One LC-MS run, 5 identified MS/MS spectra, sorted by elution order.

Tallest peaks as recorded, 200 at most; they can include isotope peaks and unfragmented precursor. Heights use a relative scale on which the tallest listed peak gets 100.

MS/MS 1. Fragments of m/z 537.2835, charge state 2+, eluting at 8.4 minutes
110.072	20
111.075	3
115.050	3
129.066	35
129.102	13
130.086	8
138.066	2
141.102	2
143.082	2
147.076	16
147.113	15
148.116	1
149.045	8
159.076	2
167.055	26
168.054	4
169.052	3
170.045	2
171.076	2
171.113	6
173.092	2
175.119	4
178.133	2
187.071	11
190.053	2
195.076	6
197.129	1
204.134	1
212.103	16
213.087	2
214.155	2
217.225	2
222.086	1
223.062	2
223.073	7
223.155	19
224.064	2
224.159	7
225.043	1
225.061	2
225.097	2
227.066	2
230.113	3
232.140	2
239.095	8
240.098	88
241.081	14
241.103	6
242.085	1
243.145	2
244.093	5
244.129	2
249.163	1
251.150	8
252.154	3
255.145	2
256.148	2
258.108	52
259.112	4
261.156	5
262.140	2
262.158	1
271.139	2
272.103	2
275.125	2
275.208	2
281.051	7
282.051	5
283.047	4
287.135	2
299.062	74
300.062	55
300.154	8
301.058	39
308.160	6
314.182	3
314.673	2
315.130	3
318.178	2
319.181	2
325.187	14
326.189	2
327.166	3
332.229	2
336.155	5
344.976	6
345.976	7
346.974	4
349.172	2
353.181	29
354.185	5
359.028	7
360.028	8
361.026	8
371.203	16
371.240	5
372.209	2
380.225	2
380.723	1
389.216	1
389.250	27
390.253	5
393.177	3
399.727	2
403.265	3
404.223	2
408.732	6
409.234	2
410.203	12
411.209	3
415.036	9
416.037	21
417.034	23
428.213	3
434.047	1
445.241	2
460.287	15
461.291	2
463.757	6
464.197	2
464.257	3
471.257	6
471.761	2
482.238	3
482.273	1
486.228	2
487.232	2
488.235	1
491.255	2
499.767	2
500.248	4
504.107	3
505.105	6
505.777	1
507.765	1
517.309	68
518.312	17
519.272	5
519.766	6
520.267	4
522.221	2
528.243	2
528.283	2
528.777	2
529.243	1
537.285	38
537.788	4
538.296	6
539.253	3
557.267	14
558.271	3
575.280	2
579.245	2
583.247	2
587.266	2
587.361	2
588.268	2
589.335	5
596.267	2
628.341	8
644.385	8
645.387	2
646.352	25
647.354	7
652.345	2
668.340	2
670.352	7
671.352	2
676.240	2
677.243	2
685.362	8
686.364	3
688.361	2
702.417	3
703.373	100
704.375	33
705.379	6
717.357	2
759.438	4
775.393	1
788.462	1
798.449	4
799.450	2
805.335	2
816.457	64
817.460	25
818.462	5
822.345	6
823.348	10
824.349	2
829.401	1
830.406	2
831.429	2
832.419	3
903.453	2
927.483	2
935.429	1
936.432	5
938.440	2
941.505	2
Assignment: EQLGEGAK(gg)K [98%]
Annotated peaks: 147.113 y1; 389.250 y2; 460.287 y3; 517.309 y4; 646.352 y5; 703.373 y6; 816.457 y7; 408.732 y7++; 258.108 b2; 428.213 b4; 129.102 y1-H2O; 130.086 y1-NH3; 371.240 y2-H2O; 628.341 y5-H2O; 314.673 y5-H2O++; 685.362 y6-H2O; 798.449 y7-H2O; 399.727 y7-H2O++; 927.483 y8-NH3; 463.757 y8-H2O++; 240.098 b2-H2O; 241.081 b2-NH3; 353.181 b3-H2O; 410.203 b4-H2O; 596.267 b6-H2O; 230.113 a2; 537.285 p++; 129.066 internal GA; 159.076 internal GE-CO; 171.113 internal LG; 187.071 internal GE; 244.093 internal GEG; 300.154 internal LGE; 314.182 internal AK(gg); 315.130 internal GEGA; 371.203 internal GAK(gg); 500.248 internal EGAK(gg); 148.116 y1 M+1; 241.103 b2-H2O M+1; 242.085 b2-NH3 M+1; 259.112 b2 M+1; 354.185 b3-H2O M+1; 372.209 internal GAK(gg) M+1; 390.253 y2 M+1; 409.234 y7++ M+1; 411.209 b4-H2O M+1; 461.291 y3 M+1; 464.257 y8-H2O++ M+1; 518.312 y4 M+1; 537.788 p++ M+1; 647.354 y5 M+1; 686.364 y6-H2O M+1; 704.375 y6 M+1; 705.379 y6 M+2; 799.450 y7-H2O M+1; 817.460 y7 M+1; 818.462 y7 M+2

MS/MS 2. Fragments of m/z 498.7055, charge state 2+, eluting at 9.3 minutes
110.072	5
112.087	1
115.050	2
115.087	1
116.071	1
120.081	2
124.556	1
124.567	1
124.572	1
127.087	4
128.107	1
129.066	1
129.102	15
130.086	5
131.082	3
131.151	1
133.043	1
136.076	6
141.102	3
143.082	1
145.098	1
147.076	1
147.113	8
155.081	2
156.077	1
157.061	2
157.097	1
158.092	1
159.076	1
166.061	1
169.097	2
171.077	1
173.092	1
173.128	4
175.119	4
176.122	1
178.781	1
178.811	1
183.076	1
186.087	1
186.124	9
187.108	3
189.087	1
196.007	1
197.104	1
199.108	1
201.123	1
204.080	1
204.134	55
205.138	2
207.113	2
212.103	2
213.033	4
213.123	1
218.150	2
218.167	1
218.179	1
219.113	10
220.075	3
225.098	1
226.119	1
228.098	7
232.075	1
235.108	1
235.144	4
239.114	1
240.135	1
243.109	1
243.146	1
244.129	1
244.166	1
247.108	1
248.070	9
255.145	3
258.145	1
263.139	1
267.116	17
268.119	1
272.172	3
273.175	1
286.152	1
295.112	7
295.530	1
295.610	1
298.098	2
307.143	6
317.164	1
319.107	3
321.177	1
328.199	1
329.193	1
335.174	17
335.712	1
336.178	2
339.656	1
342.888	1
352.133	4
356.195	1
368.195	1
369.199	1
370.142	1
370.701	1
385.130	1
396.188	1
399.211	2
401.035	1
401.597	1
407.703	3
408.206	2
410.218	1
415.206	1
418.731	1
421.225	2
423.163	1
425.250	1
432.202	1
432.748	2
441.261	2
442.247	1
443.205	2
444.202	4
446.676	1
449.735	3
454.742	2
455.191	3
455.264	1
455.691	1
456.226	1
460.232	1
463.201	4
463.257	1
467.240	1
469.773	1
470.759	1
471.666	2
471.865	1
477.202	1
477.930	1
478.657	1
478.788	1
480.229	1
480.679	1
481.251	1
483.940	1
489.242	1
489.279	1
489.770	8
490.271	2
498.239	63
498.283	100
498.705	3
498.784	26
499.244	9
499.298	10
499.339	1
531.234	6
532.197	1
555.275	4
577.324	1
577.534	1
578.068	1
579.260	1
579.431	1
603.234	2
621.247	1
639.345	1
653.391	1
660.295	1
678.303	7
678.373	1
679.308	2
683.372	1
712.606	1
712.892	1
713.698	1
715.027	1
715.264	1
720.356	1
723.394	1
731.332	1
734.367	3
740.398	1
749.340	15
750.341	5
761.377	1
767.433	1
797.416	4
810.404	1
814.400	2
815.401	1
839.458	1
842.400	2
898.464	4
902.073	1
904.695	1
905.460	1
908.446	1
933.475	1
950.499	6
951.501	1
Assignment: SC(cam)AFSHC(cam)K [99%]
Annotated peaks: 147.113 y1; 307.143 y2; 444.202 y3; 531.234 y4; 678.303 y5; 339.656 y5++; 749.340 y6; 455.191 y7++; 248.070 b2; 319.107 b3; 129.102 y1-H2O; 130.086 y1-NH3; 660.295 y5-H2O; 731.332 y6-H2O; 446.676 y7-NH3++; 220.075 a2; 498.705 p++; 385.130 internal SHC(cam); 443.205 internal AFSH; 532.197 internal FSHC(cam); 110.072 H immonium; 120.081 F immonium; 133.043 C(cam) immonium; 455.691 y7++ M+1; 679.308 y5 M+1; 750.341 y6 M+1

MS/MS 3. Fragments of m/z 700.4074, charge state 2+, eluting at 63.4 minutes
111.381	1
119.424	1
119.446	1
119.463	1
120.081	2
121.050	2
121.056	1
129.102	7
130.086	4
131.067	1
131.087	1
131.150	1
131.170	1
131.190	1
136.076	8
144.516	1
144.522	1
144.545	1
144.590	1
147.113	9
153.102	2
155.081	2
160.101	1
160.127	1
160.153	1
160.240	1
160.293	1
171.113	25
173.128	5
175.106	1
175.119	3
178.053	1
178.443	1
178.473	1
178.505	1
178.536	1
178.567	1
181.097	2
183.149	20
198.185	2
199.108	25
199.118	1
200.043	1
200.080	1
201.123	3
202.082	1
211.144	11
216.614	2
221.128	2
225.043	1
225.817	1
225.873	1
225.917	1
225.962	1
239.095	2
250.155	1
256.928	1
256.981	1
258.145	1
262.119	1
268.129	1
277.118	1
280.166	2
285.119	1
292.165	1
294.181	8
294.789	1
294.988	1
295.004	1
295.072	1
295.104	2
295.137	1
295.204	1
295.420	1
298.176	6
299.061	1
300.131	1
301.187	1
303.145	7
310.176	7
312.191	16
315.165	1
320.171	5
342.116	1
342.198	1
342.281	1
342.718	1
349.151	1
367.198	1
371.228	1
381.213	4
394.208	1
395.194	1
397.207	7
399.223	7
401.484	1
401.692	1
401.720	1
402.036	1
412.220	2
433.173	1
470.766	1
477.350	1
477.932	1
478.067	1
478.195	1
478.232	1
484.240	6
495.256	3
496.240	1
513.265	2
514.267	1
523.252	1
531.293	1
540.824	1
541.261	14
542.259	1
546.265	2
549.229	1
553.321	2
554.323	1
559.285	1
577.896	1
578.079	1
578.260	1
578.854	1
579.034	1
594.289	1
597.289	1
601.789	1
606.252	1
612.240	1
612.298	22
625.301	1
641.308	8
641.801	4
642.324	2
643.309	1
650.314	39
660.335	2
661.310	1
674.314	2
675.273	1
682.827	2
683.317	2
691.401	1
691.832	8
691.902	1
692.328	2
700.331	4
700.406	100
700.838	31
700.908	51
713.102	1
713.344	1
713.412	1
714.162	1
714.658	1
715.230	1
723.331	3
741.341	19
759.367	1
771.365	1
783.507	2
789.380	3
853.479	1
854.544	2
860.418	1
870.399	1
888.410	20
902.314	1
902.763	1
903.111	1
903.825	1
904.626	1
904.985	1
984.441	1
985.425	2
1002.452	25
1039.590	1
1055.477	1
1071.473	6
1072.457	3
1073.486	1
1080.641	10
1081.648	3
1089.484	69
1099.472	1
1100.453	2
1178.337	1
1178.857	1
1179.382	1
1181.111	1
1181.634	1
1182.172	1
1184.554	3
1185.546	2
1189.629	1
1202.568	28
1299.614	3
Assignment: YRPEAPILVVSR [85%]
Annotated peaks: 175.119 y1; 783.507 y7; 854.544 y8; 1080.641 y10; 540.824 y10++; 320.171 b2; 546.265 b4; 470.766 b8++; 1039.590 b9; 303.145 b2-NH3; 691.401 p-H2O++; 700.406 p++; 136.076 Y immonium; 691.902 p-H2O++ M+1; 700.908 p++ M+1; 1081.648 y10 M+1
Likely interfering peptide: TPLSNFEAGSSYK, 2+, precursor 700.84. Ions: 147.113 y1; 199.108 b2; 310.176 y2; 312.191 b3; 397.207 y3; 399.223 b4; 484.240 y4; 513.265 b5; 541.261 y5; 612.298 y6; 660.335 b6; 741.341 y7; 789.380 b7; 860.418 b8; 888.410 y8; 1002.452 y9; 1089.484 y10; 1202.568 y11; 1299.614 y12

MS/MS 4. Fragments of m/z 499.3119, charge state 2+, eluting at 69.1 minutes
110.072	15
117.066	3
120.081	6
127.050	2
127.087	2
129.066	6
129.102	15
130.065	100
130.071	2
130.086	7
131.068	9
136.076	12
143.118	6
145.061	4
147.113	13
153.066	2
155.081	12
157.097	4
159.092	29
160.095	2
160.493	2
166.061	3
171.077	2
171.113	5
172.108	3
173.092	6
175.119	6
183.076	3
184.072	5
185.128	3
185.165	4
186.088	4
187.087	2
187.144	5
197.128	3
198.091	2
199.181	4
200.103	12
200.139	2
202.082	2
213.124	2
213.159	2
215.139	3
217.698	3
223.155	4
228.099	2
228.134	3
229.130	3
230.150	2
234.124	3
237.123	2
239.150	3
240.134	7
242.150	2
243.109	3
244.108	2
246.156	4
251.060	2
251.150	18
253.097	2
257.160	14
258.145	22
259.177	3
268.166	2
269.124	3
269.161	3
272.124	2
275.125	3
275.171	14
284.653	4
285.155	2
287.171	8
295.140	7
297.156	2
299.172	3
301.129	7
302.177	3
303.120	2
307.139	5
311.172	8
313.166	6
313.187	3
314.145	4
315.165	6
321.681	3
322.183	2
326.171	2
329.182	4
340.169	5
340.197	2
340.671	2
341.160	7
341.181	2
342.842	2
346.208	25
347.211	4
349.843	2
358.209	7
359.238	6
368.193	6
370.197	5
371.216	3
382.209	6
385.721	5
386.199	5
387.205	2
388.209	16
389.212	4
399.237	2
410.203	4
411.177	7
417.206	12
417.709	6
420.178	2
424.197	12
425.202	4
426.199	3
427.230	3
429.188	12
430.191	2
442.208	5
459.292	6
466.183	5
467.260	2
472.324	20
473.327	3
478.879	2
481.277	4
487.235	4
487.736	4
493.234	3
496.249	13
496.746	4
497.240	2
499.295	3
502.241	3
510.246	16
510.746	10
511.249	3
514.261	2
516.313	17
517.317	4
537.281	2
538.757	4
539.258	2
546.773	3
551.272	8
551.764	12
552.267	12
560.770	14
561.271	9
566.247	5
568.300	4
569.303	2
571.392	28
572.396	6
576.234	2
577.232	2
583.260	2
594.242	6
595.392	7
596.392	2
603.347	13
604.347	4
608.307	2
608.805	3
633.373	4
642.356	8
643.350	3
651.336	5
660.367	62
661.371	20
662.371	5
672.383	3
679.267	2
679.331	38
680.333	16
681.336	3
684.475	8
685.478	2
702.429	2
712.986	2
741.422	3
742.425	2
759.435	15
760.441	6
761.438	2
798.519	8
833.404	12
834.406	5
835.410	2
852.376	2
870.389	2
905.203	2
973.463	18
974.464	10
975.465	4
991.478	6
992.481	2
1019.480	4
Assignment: AGANLVLLAR [90%]
Annotated peaks: 175.119 y1; 246.156 y2; 359.238 y3; 472.324 y4; 571.392 y5; 684.475 y6; 798.519 y7; 129.066 b2; 200.103 b3; 314.145 b4; 427.230 b5; 229.130 y2-NH3; 410.203 b5-NH3; 172.108 a3; 399.237 a5; 473.327 y4 M+1; 572.396 y5 M+1; 685.478 y6 M+1

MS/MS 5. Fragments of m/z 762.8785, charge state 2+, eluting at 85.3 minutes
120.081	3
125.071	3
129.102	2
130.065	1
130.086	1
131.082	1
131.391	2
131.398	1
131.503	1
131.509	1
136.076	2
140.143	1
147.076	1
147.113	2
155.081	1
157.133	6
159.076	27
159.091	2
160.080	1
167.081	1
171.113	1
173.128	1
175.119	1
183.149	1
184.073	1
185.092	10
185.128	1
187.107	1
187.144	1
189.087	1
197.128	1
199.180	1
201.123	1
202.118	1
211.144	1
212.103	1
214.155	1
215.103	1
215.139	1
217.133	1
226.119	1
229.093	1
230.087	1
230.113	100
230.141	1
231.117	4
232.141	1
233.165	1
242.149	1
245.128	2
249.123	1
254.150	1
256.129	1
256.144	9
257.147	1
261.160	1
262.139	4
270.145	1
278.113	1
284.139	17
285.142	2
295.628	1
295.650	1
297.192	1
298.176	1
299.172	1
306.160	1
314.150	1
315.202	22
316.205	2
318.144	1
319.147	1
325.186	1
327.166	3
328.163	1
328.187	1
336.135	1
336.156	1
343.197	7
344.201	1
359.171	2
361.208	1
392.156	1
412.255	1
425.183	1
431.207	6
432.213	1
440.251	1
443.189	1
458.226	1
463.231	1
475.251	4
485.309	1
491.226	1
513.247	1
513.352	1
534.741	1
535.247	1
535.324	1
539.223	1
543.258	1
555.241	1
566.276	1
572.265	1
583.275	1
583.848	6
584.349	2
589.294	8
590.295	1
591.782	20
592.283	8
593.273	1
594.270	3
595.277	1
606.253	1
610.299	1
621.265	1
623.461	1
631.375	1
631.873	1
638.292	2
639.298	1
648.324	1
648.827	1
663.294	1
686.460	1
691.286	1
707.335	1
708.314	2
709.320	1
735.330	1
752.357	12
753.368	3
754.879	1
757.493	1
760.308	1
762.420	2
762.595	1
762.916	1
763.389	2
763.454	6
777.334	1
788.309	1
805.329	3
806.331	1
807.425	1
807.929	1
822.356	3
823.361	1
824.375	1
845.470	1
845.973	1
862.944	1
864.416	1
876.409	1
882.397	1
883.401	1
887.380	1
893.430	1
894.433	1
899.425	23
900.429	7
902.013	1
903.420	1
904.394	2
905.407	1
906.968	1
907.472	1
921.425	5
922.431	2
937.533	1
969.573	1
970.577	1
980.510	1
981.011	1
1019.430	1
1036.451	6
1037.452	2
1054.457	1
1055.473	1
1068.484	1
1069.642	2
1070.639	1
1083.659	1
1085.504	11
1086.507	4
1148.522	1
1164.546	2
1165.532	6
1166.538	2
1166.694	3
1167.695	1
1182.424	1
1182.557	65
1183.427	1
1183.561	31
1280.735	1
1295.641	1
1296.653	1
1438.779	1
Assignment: TGAIPWFYNNVDK [99%]
Annotated peaks: 147.113 y1; 262.139 y2; 361.208 y3; 475.251 y4; 589.294 y5; 752.357 y6; 899.425 y7; 1085.504 y8; 543.258 y8++; 1182.557 y9; 591.782 y9++; 1295.641 y10; 648.324 y10++; 159.076 b2; 230.113 b3; 343.197 b4; 440.251 b5; 1164.546 b10; 129.102 y1-H2O; 130.086 y1-NH3; 458.226 y4-NH3; 572.265 y5-NH3; 735.330 y6-NH3; 882.397 y7-NH3; 1068.484 y8-NH3; 534.741 y8-NH3++; 1165.532 y9-NH3; 212.103 b3-H2O; 325.186 b4-H2O; 131.082 a2; 202.118 a3; 315.202 a4; 412.255 a5; 157.133 internal AI-CO; 183.149 internal IP-CO; 185.128 internal AI; 187.107 internal VD-CO; 211.144 internal IP; 215.103 internal VD; 229.093 internal NN; 242.149 internal GAI; 256.144 internal PW-CO; 278.113 internal YN; 284.139 internal PW; 328.163 internal NNV; 392.156 internal YNN; 425.183 internal FYN; 431.207 internal PWF; 443.189 internal NNVD; 491.226 internal YNNV; 539.223 internal FYNN; 594.270 internal PWFY; 708.314 internal PWFYN; 822.356 internal PWFYNN; 120.081 F immonium; 136.076 Y immonium; 159.091 W immonium; 160.080 b2 M+1; 231.117 b3 M+1; 257.147 internal PW-CO M+1; 285.142 internal PW M+1; 316.205 a4 M+1; 344.201 b4 M+1; 432.213 internal PWF M+1; 535.247 y8-NH3++ M+1; 590.295 y5 M+1; 592.283 y9++ M+1; 595.277 internal PWFY M+1; 648.827 y10++ M+1; 709.320 internal PWFYN M+1; 823.361 internal PWFYNN M+1; 883.401 y7-NH3 M+1; 900.429 y7 M+1; 1086.507 y8 M+1; 1166.538 y9-NH3 M+1; 1183.561 y9 M+1; 1296.653 y10 M+1

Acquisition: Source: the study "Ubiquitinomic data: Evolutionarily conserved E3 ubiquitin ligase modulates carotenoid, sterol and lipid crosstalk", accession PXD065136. organism=Phaffia rhodozyma. The sample: strain: CBS 6938; genotype: wild type; material: cells; time: 12 h culture; extract: K-ε-GG ubiquitin remnant peptide enrichment. Protease: trypsin. Peptides were fragmented with HCD and the spectra were recorded on Q Exactive HF-X.